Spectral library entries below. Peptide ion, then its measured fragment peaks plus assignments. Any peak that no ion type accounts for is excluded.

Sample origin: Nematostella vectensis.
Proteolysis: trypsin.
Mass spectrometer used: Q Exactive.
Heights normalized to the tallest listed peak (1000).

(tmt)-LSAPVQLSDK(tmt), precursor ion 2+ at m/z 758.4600
> MZ=230.169 | h=1000 | assignment=cleaved tag
> MZ=315.258 | h=195 | assignment=a1
> MZ=325.185 | h=83 | assignment=PVQ internal
> MZ=343.253 | h=298 | assignment=b1
> MZ=376.274 | h=640 | assignment=y1
> MZ=402.289 | h=43 | assignment=a2
> MZ=430.284 | h=405 | assignment=b2
> MZ=473.326 | h=174 | assignment=a3
> MZ=483.311 | h=66 | assignment=b3-H2O
> MZ=491.300 | h=88 | assignment=y2
> MZ=501.321 | h=417 | assignment=b3
> MZ=578.332 | h=202 | assignment=y3
> MZ=598.373 | h=48 | assignment=b4
> MZ=669.446 | h=50 | assignment=a5
> MZ=691.415 | h=145 | assignment=y4
> MZ=697.442 | h=103 | assignment=b5
> MZ=802.447 | h=44 | assignment=y5-NH3
> MZ=819.475 | h=117 | assignment=y5
> MZ=825.499 | h=134 | assignment=b6
> MZ=918.544 | h=41 | assignment=y6
> MZ=938.585 | h=68 | assignment=b7
> MZ=1015.594 | h=402 | assignment=y7
> MZ=1086.631 | h=81 | assignment=y8
> MZ=1140.642 | h=146 | assignment=b9
> MZ=1173.663 | h=191 | assignment=y9
P(correct): 99%

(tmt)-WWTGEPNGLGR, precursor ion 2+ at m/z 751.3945
> MZ=175.118 | h=185 | assignment=y1
> MZ=230.169 | h=1000 | assignment=cleaved tag
> MZ=388.253 | h=101 | assignment=a1
> MZ=416.247 | h=192 | assignment=b1
> MZ=596.314 | h=65 | assignment=y6-NH3
> MZ=602.327 | h=72 | assignment=b2
> MZ=613.339 | h=248 | assignment=y6
> MZ=799.402 | h=63 | assignment=y8
> MZ=861.442 | h=74 | assignment=a5
> MZ=889.437 | h=204 | assignment=b5
> MZ=900.451 | h=120 | assignment=y9
> MZ=1086.528 | h=216 | assignment=y10
P(correct): 99%

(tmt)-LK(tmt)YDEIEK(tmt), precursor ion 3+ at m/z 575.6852
> MZ=230.169 | h=741 | assignment=cleaved tag
> MZ=315.258 | h=76 | assignment=a1
> MZ=343.253 | h=112 | assignment=b1
> MZ=376.274 | h=278 | assignment=y1
> MZ=505.316 | h=204 | assignment=y2
> MZ=618.400 | h=136 | assignment=y3
> MZ=672.515 | h=72 | assignment=a2
> MZ=700.509 | h=107 | assignment=b2
> MZ=729.431 | h=53 | assignment=y4-H2O
> MZ=835.578 | h=81 | assignment=a3
> MZ=862.468 | h=82 | assignment=y5
> MZ=978.598 | h=1000 | assignment=b4
> MZ=1025.531 | h=96 | assignment=y6
> MZ=1079.646 | h=102 | assignment=a5
> MZ=1107.640 | h=367 | assignment=b5
> MZ=1192.730 | h=57 | assignment=a6
> MZ=1220.725 | h=109 | assignment=b6
> MZ=1349.765 | h=158 | assignment=b7
> MZ=1382.787 | h=144 | assignment=y7
P(correct): 99%

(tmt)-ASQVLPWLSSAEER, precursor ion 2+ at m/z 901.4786
> MZ=175.117 | h=539 | assignment=y1
> MZ=230.167 | h=1000 | assignment=cleaved tag
> MZ=273.209 | h=167 | assignment=a1
> MZ=284.136 | h=106 | assignment=PW internal
> MZ=301.203 | h=327 | assignment=b1
> MZ=304.158 | h=318 | assignment=y2
> MZ=388.234 | h=168 | assignment=b2
> MZ=488.297 | h=105 | assignment=a3
> MZ=516.292 | h=514 | assignment=b3
> MZ=587.365 | h=195 | assignment=a4
> MZ=615.359 | h=761 | assignment=b4
> MZ=678.298 | h=133 | assignment=y6
> MZ=700.447 | h=106 | assignment=a5
> MZ=728.442 | h=893 | assignment=b5
> MZ=1011.571 | h=106 | assignment=b7
> MZ=1074.508 | h=912 | assignment=y9
> MZ=1187.591 | h=279 | assignment=y10
> MZ=1286.656 | h=155 | assignment=y11
> MZ=1501.745 | h=290 | assignment=y13
P(correct): 99%